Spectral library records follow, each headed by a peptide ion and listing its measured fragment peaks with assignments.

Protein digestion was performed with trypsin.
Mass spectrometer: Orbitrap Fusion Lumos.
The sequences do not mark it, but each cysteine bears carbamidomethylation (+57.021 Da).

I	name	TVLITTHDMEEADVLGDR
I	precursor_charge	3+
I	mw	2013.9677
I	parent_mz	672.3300
ProductMz	I	assignment
173.128	99	a(2)
175.119	18	y(1)
185.092	2
185.165	2
187.108	2
199.181	14	int LI-CO
201.124	44	b(2)
215.139	2	int IT
227.176	8	int LI
239.114	6	int TH
253.094	10	int HD
273.119	2	y(2)-NH3
286.141	2	int ADV
290.147	2	y(2)
310.214	3	int LIT-H2O
314.208	12	b(3)
315.178	2
322.153	2	int TTH-H2O
328.224	2	int LIT
330.140	5	y(3)-NH3
340.164	4	int TTH
347.168	22	y(3)
354.141	8	int THD
366.124	2
384.135	2	int HDM
411.262	2
443.224	5	y(4)-NH3
453.246	2	int ITTH
455.189	11	int TTHD
460.252	32	y(4)
513.177	3	int HDME
538.336	4
548.319	2
559.321	44	y(5)
566.331	3
568.272	6
586.230	5
614.225	3
642.220	2
657.322	2	y(6)-NH3
663.340	2
674.347	29	y(6)
681.357	10
687.286	3
699.317	2
715.273	8
745.380	31	y(7)
772.402	4
800.369	2
812.393	6
828.323	4
829.357	2
834.450	2
842.392	2	y(15)-H2O²⁺
844.319	6
856.413	5	y(8)-H2O
874.427	31	y(8)
881.470	5	b(8)
897.385	4
913.439	2
915.353	3
929.351	2
941.437	10
957.402	4
985.464	6	y(9)-H2O
1003.469	32	y(9)
1010.450	2
1012.504	2	b(9)
1013.493	2
1022.455	2
1028.438	2
1030.388	8
1070.482	6
1116.503	3	y(10)-H2O
1134.514	58	y(10)
1141.542	10
1143.476	7
1212.500	4
1231.527	8	y(11)-H2O
1233.522	2
1238.542	2
1242.540	2
1249.536	85	y(11)
1256.543	7
1270.596	2	b(11)
1355.617	3
1368.579	10	y(12)-H2O
1386.594	100	y(12)
1456.663	8	b(13)
1465.604	3
1469.635	5	y(13)-H2O
1487.646	24	y(13)
1526.663	3
1552.686	3
1570.683	7	y(14)-H2O
1588.684	50	y(14)
1701.784	23	y(15)
1779.825	4
1796.850	6	y(16)-H2O
1814.857	51	y(16)
//
Match probability: 99%

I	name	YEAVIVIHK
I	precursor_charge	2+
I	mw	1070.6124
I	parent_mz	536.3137
ProductMz	I	assignment
102.051	7
104.052	4
110.071	16	imm. H
120.080	14
129.102	17	y(1)-H2O
130.086	6	y(1)-NH3
136.076	100	imm. Y
147.044	2
147.112	13	y(1)
171.113	4	int AV
175.119	8
176.107	2
184.060	2
185.164	3	int VI-CO
197.128	2
201.086	7	int EA
212.103	2
213.160	6	int VI
219.113	4
223.063	2
234.123	3
239.095	4
242.186	3
247.108	3
249.160	11
251.150	9	int IH
260.197	22
265.118	91	a(2)
266.161	21	y(2)-H2O
277.155	16
281.051	3
284.171	45	y(2)
285.228	6
293.113	65	b(2)
294.181	3
299.062	49
300.155	3	int EAV
311.144	5
312.228	4	int VIV
315.202	3
333.102	11
344.976	6
350.218	4	int VIH
355.270	2
359.029	6
364.150	33	b(3)
368.157	2
379.243	2	y(3)-H2O
383.265	21	int AVIV
397.256	23	y(3)
403.164	10
413.239	4	int EAVI
415.035	17
424.685	2
429.269	3
431.260	3
435.223	5	a(4)
454.204	2
459.197	3
463.219	4	b(4)
463.302	6	int IVIH
467.710	2
476.712	2
496.328	23	y(4)
503.108	2
512.304	4
518.236	4
526.296	5
605.412	3
609.407	34	y(5)
623.310	2
633.406	11
651.416	3
661.358	2
666.299	3
708.475	21	y(6)
758.413	7
761.504	3
779.325	5
779.512	74	y(7)
792.394	2
815.355	4
820.362	4
833.367	5
845.440	6
848.403	4
855.383	3
878.383	8
890.539	10	y(8)-H2O
908.551	19	y(8)
912.410	3
935.393	8
1027.434	6
1045.445	23
1063.461	29
1072.467	2
1148.543	7
1158.522	2
1176.536	12
1275.610	4
//
Match probability: 99%

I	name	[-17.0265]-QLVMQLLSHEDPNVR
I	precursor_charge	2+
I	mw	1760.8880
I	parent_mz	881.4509
ProductMz	I	assignment
147.113	9
159.077	5
173.129	5
175.119	10	y(1)
183.113	4
183.149	4
185.056	6
187.072	4
199.180	6
201.087	4
201.124	8
203.066	7
211.144	5
214.118	4
215.140	5
231.061	40
242.150	11
254.150	7
256.093	6
258.109	6
260.106	13
262.140	15
269.160	5
274.104	8
284.087	5
296.197	5	a(3)
302.099	30
316.114	11
324.192	22	b(3)
330.166	6
341.145	5
353.109	13
359.167	6
361.209	15
370.161	6
371.120	100
371.196	6	y(3)-NH3
379.233	8
389.131	29
413.167	6
415.183	6
427.218	6
429.196	4
437.204	6
441.198	6
451.231	6
454.228	6
455.227	18	b(4)
456.210	7
457.230	4
468.256	7	y(4)-NH3
472.245	12
484.203	25
485.282	88	y(4)
490.249	13
502.217	8
512.235	6
530.243	9
561.287	35
569.260	7
570.243	6
583.285	9	b(5)
600.304	5	y(5)
640.294	6
641.280	10
658.301	4
659.288	5
676.312	33
696.370	9	b(6)
729.347	6	y(6)
748.393	5
769.336	12
789.394	12
866.405	15	y(7)
868.402	4
873.418	4
890.442	31
935.427	5	y(8)-H2O
953.439	40	y(8)
983.444	4
1001.470	10
1019.484	29
1059.528	5
1066.519	32	y(9)
1101.534	7
1111.539	4
1112.506	6
1129.525	10
1130.514	33
1147.540	32
1158.584	5
1179.601	18	y(10)
1201.598	7
1202.614	8
1225.579	5
1260.624	52
1307.663	7	y(11)
1373.703	7
1421.658	5	y(12)-NH3
1460.734	4
//
Match probability: 99%